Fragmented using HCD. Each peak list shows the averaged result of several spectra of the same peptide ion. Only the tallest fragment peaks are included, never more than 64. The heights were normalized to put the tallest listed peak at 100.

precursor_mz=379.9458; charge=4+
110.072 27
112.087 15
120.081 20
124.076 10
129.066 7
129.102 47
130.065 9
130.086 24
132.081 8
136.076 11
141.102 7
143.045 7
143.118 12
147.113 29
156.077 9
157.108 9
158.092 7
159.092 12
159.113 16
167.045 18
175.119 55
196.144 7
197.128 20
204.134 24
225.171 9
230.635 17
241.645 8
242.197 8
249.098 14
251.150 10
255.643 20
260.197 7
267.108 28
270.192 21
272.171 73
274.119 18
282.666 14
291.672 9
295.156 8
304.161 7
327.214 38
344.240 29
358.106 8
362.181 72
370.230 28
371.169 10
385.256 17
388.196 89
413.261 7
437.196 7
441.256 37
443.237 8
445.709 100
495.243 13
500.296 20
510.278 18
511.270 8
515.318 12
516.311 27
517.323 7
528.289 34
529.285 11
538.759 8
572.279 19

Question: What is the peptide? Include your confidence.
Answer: RLGNSVDWERER (confidence 0.99)

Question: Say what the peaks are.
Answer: {"y1+ +R": 175.119, "y2+ +E": 304.161, "y3++ +R": 230.635, "y4++ +E": 295.156, "y5++ +W": 388.196, "y6++ +D": 445.709, "y7++ +V": 495.243, "y8++ +S": 538.759, "b2+ +RL": 270.192, "b3+ +G": 327.214, "b4+ +N": 441.256, "b5+ +S": 528.289, "y1-H2O+": 157.108, "y1-NH3+": 158.092, "y3-NH3+": 443.237, "y4-NH3+": 572.279, "y6-NH3++": 437.196, "b5-H2O+": 510.278, "b5-H2O++": 255.643, "a2+": 242.197, "a4+": 413.261, "a5+": 500.296, "immonium R-NH3": 112.087, "immonium W": 159.092, "b5+ isotope": 529.285}

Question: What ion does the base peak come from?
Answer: Identity of m/z 445.709: y6++ - the last 6 residues (DWERER), charge 2+.